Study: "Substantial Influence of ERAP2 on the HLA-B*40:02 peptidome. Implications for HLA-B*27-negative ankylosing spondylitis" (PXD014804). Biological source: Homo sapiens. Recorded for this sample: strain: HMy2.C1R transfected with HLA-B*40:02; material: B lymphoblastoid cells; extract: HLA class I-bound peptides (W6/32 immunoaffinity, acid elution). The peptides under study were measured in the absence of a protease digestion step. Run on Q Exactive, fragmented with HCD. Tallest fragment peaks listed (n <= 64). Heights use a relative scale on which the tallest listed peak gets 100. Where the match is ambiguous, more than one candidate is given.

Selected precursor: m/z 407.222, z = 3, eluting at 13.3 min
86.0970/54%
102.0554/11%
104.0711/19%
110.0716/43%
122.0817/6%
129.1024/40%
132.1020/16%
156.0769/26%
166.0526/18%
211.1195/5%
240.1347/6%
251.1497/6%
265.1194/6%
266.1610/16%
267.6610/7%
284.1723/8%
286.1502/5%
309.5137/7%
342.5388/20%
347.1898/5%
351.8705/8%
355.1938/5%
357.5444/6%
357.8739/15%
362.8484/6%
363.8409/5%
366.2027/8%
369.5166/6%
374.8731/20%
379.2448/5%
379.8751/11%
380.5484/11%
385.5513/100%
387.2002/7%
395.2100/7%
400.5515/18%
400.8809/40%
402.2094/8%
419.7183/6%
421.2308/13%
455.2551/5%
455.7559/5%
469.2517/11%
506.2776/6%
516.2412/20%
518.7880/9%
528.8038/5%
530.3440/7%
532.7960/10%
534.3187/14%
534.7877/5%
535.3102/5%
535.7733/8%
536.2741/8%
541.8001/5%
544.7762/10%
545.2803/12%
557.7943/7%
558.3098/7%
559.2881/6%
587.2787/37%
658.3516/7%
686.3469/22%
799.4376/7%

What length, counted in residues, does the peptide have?
Residue count: 10.

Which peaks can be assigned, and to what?
156.0769,y1 +H
284.1723,y2 +K
421.2308,y3 +H
211.1195,y3 2+
534.3187,y4 +I
267.6610,y4 2+
286.1502,b2 +RE
387.2002,b3 +T
516.2412,b4 +E
587.2787,b5 +A
686.3469,b6 +V
799.4376,b7 +I
532.7960,b9 2+ +HK
266.1610,y2-H2O
658.3516,a6
379.2448,internal IHK
86.0970,L/I immonium
102.0554,E immonium
110.0716,H immonium

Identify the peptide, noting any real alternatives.
RETEAVIHKH
ID confidence: 0.99

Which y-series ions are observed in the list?
y1, y2, y3 and y4.

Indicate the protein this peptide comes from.
Dynein axonemal assembly factor 5 (DNAAF5, Q86Y56), residues 826 to 835.

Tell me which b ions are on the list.
b2, b3, b4, b5, b6, b7 and b9.

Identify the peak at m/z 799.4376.
The peak at m/z 799.4376 belongs to b7, i.e. the first 7 residues (RETEAVI), charge 1+.